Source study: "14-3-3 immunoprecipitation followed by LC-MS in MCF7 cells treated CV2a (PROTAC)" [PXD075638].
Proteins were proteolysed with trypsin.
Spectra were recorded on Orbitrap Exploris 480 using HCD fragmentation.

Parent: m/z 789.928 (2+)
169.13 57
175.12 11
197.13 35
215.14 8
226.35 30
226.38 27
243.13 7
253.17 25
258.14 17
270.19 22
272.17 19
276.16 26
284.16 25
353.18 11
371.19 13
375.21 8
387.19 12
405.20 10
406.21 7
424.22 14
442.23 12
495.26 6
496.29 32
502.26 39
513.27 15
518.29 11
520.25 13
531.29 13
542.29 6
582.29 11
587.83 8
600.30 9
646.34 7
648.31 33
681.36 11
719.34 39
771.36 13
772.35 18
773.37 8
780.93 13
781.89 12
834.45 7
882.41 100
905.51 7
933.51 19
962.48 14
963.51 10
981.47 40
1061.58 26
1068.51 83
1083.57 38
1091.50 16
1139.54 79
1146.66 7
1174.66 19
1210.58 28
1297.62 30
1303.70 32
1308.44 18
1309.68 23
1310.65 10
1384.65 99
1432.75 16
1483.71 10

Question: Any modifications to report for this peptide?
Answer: None.

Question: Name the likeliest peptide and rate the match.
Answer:
#1 LRPEPPGSVQLEEK	0.99

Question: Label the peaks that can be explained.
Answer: b2-NH3+ at 253.17; y2-H2O+ at 258.14; b2+ at 270.19; y2+ at 276.16; internal QLE-H2O at 353.18; internal QLE at 371.19; y3-H2O+ at 387.19; y3+ at 405.20; b4+ at 496.29; y4+ at 518.29; b10++ at 531.29; y10++ at 542.29; b11++ at 587.83; y5+ at 646.34; precursor-H2O++ at 780.93; b8+ at 834.45; b9+ at 933.51; b10+ at 1061.58; y10+ at 1083.57; a11+ at 1146.66; b11+ at 1174.66; b12+ at 1303.70; y12+ at 1309.68; b13+ at 1432.75

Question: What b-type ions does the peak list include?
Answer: b2, b4, b8, b9, b10, b11, b12 and b13.